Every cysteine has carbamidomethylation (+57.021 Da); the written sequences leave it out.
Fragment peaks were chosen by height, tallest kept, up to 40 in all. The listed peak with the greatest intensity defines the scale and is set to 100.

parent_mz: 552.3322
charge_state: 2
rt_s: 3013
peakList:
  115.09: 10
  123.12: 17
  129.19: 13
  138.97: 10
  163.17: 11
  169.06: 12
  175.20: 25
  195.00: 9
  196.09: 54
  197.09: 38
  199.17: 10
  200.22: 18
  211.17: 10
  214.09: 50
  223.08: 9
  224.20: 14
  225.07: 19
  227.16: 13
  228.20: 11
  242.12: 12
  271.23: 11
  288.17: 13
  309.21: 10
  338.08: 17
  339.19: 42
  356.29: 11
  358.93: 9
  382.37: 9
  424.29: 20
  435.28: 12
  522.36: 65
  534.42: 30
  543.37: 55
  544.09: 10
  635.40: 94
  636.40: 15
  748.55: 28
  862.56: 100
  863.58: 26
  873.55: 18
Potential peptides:
* QINILSFLR: 0.99
Chemical formula: C51H86N14O13
Share of listed intensity explained: 62%
Bonds covered: 7 of 8
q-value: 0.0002
From protein: Tyrosine--tRNA ligase (tyrS, P57221)
Precursor neutral mass: 1102.650 Da
Residues whose order the peaks leave open: Q1-I2
Explained peaks:
175.20,y1
214.09,a2
224.20,b2-H2O
225.07,b2-NH3
242.12,b2
271.23,y2-NH3
288.17,y2
339.19,b3-NH3
356.29,b3
435.28,y3
522.36,y4
543.37,precursor-H2O^2
635.40,y5
636.40,y5 M+1
748.55,y6
862.56,y7
863.58,y7 M+1

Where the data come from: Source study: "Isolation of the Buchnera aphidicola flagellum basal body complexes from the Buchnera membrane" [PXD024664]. The sample under study is from Buchnera aphidicola str. APS (Acyrthosiphon pisum). Tests a procedure to isolate flagellum basal body complexes from the membrane of the aphid endosymbiont Buchnera aphidicola. Samples were taken at five successive purification steps (lysate, pH 10, first spin, third spin, final pellet) and analysed by proteomics to follow the enrichment of flagellum-related proteins. Recorded for this sample: strain: APS (symbiont of Acyrthosiphon pisum); material: Buchnera cells isolated from pea aphids; host: Acyrthosiphon pisum line LSR1, 4th instar. The protein sample was treated with trypsin for digestion. Measured on Orbitrap Fusion. Fragment tolerance: 0.5 m/z.